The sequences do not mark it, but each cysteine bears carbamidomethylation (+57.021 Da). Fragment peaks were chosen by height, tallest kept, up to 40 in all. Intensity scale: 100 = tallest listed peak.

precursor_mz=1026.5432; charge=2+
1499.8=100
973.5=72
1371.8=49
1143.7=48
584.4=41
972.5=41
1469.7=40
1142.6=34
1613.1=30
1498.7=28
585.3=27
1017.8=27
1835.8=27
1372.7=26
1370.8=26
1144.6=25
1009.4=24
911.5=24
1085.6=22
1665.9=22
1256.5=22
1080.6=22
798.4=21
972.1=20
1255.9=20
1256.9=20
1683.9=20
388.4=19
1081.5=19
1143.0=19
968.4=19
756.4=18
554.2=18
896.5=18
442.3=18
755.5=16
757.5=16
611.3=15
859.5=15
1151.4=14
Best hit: ALGQALGADLGLGCGNPVGLAK (confidence 0.90)
Modified residues: only the fixed ones; Molecular formula: C88H150N26O28S; Monoisotopic mass: 2051.0834 Da; Error: -5.6 ppm; Share of listed intensity explained: 32%
Peak assignments: 388.4 is y4, 554.2 is b6, 584.4 is y6, 611.3 is b7, 755.5 is y8, 972.5 is y10, 1017.8 is parent-H2O^2, 1080.6 is b12, 1081.5 is b12+i, 1085.6 is y11, 1142.6 is y12, 1370.8 is y14, 1498.7 is y16, 1665.9 is y18-NH3

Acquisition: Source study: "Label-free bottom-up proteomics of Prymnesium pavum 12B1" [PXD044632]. Origin (species): Prymnesium parvum. Sample conditions: strain: 12B1; material: lyophilized cell pellet; extract: tryptic peptides (urea/SDS lysate). Proteins were cut into peptides with trypsin. Instrument: Orbitrap Fusion; fragmentation: CID. MS2 resolution: low (0.5 m/z tolerance).